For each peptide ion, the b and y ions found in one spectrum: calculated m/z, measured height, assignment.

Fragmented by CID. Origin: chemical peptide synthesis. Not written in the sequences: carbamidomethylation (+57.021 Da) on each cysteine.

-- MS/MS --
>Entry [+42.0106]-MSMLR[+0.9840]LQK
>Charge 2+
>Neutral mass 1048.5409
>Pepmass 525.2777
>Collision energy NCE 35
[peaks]
- 438.752; 100 y7 2+
- 505.215; 59 b4
- 775.384; 45 b6
- 903.443; 43 b7
- 545.341; 42 y4
- 658.425; 37 y5
- 388.255; 36 y3
- 392.131; 31 b3
- 876.497; 20 y7
- 275.171; 19 y2
- 662.300; 17 b5
- 395.236; 12 y6 2+
- 261.090; 11 b2
- 789.465; 11 y6
- 331.654; 10 b5 2+
- 273.174; 8 y4 2+
- 452.225; 8 b7 2+
- 329.716; 3 y5 2+

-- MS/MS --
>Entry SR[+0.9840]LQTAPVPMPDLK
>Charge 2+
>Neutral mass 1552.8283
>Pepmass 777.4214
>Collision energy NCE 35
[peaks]
- 896.491; 100 y8
- 700.370; 86 y6
- 854.473; 33 b8
- 472.277; 32 y4
- 1082.566; 27 b10
- 658.352; 25 b6
- 755.405; 25 b7
- 967.528; 24 y9
- 1068.576; 21 y10
- 1309.718; 15 y12
- 1196.634; 13 y11
- 358.208; 7 b3
- 1294.646; 7 b12
- 587.315; 6 b5
- 1407.730; 6 b13
- 260.197; 5 y2
- 486.267; 4 b4
- 1179.619; 4 b11
- 655.363; 3 y12 2+
- 245.124; 2 b2
- 598.821; 2 y11 2+
- 603.317; 2 y5
- 733.905; 2 y13 2+
- 799.438; 2 y7

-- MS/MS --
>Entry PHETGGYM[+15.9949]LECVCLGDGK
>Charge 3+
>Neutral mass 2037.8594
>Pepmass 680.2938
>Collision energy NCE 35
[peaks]
- 566.242; 100 b10 2+
- 649.297; 74 y6
- 908.396; 69 y8
- 918.373; 64 b16 2+
- 832.349; 57 b14 2+
- 646.258; 51 b11 2+
- 376.183; 35 y4
- 445.179; 34 b8 2+
- 748.366; 32 y7
- 860.860; 27 b15 2+
- 775.807; 26 b13 2+
- 695.792; 25 b12 2+
- 489.267; 23 y5
- 889.351; 22 b8
- 1037.439; 20 y9
- 454.702; 18 y8 2+
- 501.721; 16 b9 2+
- 742.315; 16 b7
- 575.765; 13 y10 2+
- 319.161; 11 y3
- 1002.435; 9 b9
- 1150.523; 9 y10
- 730.815; 8 y12 2+
- 946.884; 8 b17 2+
- 519.223; 7 y9 2+
- 1131.478; 7 b10
- 204.134; 6 y2
- 235.119; 6 b2
- 579.252; 5 b6
- 325.152; 4 y6 2+
- 759.325; 4 y13 2+
- 364.162; 3 b3
- 374.687; 3 y7 2+
- 522.231; 3 b5
- 902.881; 3 y16 2+
- 371.661; 2 b7 2+
- 465.209; 2 b4
- 838.360; 2 y15 2+
- 1291.508; 2 b11
- 1390.577; 2 b12
- 290.130; 1 b6 2+

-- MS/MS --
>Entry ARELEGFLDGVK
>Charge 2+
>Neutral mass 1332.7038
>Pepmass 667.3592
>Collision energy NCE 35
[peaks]
- 594.306; 100 b11 2+
- 864.446; 59 y8
- 977.530; 56 y9
- 470.272; 48 b4
- 357.188; 41 b3
- 1106.573; 41 y10
- 228.146; 27 b2
- 553.790; 26 y10 2+
- 1187.605; 15 b11
- 489.269; 11 y9 2+
- 631.841; 7 y11 2+
- 735.404; 7 y7
- 803.405; 6 b7
- 339.695; 4 y6 2+
- 531.314; 4 y5
- 599.315; 4 b5
- 418.230; 3 y4
- 432.727; 3 y8 2+
- 544.772; 3 b10 2+
- 916.489; 3 b8
- 328.672; 2 b6 2+
- 516.261; 2 b9 2+
- 656.336; 2 b6
- 1088.537; 2 b10

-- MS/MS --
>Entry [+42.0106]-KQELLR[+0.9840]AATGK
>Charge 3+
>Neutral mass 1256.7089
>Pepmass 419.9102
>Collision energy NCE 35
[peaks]
- 544.309; 100 y10 2+
- 406.237; 10 b6 2+
- 480.280; 8 y9 2+
- 171.113; 7 b1
- 556.309; 5 b10 2+
- 359.216; 3 y7 2+
- 153.095; 2 y3 2+
- 305.182; 2 y3
- 415.758; 2 y8 2+
- 447.256; 2 y5
- 204.134; 1 y2
- 302.674; 1 y6 2+
- 376.219; 1 y4
- 527.798; 1 b9 2+

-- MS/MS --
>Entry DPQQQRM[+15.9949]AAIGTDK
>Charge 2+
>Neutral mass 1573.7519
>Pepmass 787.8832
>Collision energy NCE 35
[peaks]
- 730.370; 100 y13 2+
- 420.209; 2 y4
- 657.317; 2 b12 2+
- 1042.474; 2 b9
- 1155.557; 2 b10
- 533.293; 1 y5
- 681.843; 1 y12 2+
- 714.830; 1 b13 2+

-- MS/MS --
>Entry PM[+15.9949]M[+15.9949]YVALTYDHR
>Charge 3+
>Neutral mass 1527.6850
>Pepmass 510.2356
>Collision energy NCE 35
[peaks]
- 691.316; 100 y5
- 725.300; 68 b6
- 590.268; 66 y4
- 312.178; 41 y2
- 346.162; 32 y5 2+
- 402.704; 31 y6 2+
- 427.205; 27 y3
- 438.222; 27 y7 2+
- 654.263; 26 b5
- 838.384; 23 b7
- 487.756; 21 y8 2+
- 804.400; 18 y6
- 295.638; 17 y4 2+
- 642.806; 17 y10 2+
- 555.194; 11 b4
- 677.794; 11 b11 2+
- 875.437; 11 y7
- 716.323; 10 y11 2+
- 175.119; 8 y1
- 569.288; 6 y9 2+
- 156.593; 4 y2 2+
- 245.095; 4 b2
- 939.431; 3 b8
- 1217.522; 3 b10
- 392.131; 2 b3
- 214.106; 1 y3 2+

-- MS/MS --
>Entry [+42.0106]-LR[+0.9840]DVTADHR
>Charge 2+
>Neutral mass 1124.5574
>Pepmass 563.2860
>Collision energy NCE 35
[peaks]
- 813.385; 100 y7
- 599.290; 81 y5
- 485.739; 70 y8 2+
- 312.178; 64 y2
- 527.282; 44 b4
- 428.214; 41 b3
- 698.358; 37 y6
- 498.242; 36 y4
- 814.394; 32 b7
- 427.205; 23 y3
- 313.187; 21 b2
- 407.196; 16 y7 2+
- 699.367; 16 b6
- 175.119; 11 y1
- 951.453; 11 b8
- 628.330; 9 b5
- 476.230; 8 b8 2+
- 349.683; 6 y6 2+
- 249.625; 5 y4 2+
- 407.701; 5 b7 2+
- 970.470; 5 y8
- 300.148; 3 y5 2+
- 314.669; 3 b5 2+
- 264.145; 2 b4 2+
- 350.187; 1 b6 2+

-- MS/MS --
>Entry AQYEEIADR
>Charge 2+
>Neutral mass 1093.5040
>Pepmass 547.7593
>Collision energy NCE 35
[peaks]
- 895.416; 100 y7
- 732.352; 26 y6
- 200.103; 25 b2
- 361.183; 18 y3
- 603.310; 15 y5
- 474.267; 13 y4
- 734.336; 11 b6
- 290.146; 9 y2
- 363.166; 9 b3
- 492.209; 8 b4
- 805.373; 8 b7
- 512.241; 7 y8 2+
- 621.251; 7 b5
- 448.211; 5 y7 2+
- 175.119; 4 y1
- 920.400; 3 b8